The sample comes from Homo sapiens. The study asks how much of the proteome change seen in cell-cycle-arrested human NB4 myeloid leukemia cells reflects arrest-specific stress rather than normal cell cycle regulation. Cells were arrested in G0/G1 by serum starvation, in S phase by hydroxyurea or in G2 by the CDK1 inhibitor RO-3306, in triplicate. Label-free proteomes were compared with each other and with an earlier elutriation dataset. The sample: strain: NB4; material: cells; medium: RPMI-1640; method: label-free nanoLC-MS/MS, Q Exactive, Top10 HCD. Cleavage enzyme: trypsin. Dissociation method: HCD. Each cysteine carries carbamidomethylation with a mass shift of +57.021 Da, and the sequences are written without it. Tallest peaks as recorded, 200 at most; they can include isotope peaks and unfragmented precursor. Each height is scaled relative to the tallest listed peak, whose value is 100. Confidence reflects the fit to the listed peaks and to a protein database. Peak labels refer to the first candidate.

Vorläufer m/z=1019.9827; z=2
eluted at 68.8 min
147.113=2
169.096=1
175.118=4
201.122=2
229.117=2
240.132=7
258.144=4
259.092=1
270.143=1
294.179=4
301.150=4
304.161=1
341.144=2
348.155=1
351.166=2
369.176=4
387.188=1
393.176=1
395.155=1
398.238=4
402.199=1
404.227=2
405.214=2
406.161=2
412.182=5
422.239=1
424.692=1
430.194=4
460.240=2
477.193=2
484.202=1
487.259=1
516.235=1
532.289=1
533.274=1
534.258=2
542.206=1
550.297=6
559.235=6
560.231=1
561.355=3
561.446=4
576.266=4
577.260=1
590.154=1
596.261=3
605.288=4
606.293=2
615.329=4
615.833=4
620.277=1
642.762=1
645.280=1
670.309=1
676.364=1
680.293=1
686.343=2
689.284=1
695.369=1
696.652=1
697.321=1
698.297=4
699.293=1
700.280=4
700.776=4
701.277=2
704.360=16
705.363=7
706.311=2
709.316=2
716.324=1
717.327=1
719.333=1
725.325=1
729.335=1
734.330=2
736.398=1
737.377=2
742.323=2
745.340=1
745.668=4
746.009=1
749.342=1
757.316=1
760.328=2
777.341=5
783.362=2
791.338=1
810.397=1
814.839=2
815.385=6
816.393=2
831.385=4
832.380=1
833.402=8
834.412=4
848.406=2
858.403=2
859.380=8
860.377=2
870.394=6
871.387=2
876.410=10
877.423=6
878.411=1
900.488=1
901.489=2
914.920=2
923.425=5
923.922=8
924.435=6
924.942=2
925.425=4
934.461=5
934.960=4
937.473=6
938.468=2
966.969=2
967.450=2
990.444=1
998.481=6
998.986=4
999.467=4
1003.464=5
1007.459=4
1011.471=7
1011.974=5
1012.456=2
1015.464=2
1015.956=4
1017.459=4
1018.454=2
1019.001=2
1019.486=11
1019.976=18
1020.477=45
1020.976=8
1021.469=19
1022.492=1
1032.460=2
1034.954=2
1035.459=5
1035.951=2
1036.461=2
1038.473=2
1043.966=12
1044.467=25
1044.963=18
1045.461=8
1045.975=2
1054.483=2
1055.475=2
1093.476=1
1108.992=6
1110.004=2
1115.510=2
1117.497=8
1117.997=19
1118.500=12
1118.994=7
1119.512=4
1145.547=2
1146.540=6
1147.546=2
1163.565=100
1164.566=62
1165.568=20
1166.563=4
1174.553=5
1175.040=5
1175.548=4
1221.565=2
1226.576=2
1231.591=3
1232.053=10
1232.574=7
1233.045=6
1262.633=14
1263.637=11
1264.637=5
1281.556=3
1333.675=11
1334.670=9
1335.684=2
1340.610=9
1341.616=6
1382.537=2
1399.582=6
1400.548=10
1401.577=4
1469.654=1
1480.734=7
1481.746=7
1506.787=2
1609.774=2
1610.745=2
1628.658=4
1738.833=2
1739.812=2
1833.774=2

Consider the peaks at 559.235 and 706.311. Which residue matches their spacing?
The step is 147.076; phenylalanine (F) has residue mass 147.068 and matches it.

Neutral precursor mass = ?
The m/z less the proton mass (1.00728), all multiplied by 2, is 2037.951 Da.

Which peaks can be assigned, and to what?
147.11  y(1)+
294.18  y(2)+
301.15  b(2)+
341.14  internal-PEN
348.16  internal-EFA
369.18  internal-KEE-H2O
387.19  internal-KEE
402.20  a(3)+
404.23  y(3)-H2O+
405.21  y(3)-NH3+
406.16  internal-EEF
412.18  b(3)-H2O+
422.24  y(3)+
430.19  b(3)+
460.24  y(8)-H2O++
532.29  y(4)-H2O+
533.27  y(4)-NH3+
534.26  internal-KEEF
542.21  b(4)-NH3+
550.30  y(4)+
559.24  b(4)+
689.28  b(5)-NH3+
706.31  b(5)+
736.40  y(6)+
745.34  b(13)++
749.34  a(6)+
777.34  b(6)+
858.40  b(7)-H2O+
859.38  b(7)-NH3+
860.38  b(7)-NH3+ M+1
876.41  b(7)+
937.47  y(8)+
1011.47  prec-NH3++
1011.97  prec-NH3++ M+1
1145.55  y(10)-H2O+
1146.54  y(10)-NH3+
1147.55  y(10)-NH3+ M+1
1163.57  y(10)+
1164.57  y(10)+ M+1
1165.57  y(10)+ M+2
1166.56  y(10)+ M+3
1262.63  y(11)+
1263.64  y(11)+ M+1
1264.64  y(11)+ M+2
1333.68  y(12)+
1334.67  y(12)+ M+1
1335.68  y(12)+ M+2
1480.73  y(13)+
1481.75  y(13)+ M+1
1609.77  y(14)+
1738.83  y(15)+

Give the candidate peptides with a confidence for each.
{"[+43.0058]-EKEEFAVPENSSVQQFK": 0.90}

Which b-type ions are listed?
b2, b3, b4, b5, b6, b7 and b13.

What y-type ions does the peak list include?
y1, y2, y3, y4, y6, y8, y10, y11, y12, y13, y14 and y15.

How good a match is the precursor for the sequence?
Compared with the calculated m/z (1019.9895), the error amounts to -6.6 ppm.

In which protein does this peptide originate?
Ubiquilin-1 (UBQLN1, Q9UMX0), residues 46 to 62 (other genes whose proteins hold it: 1).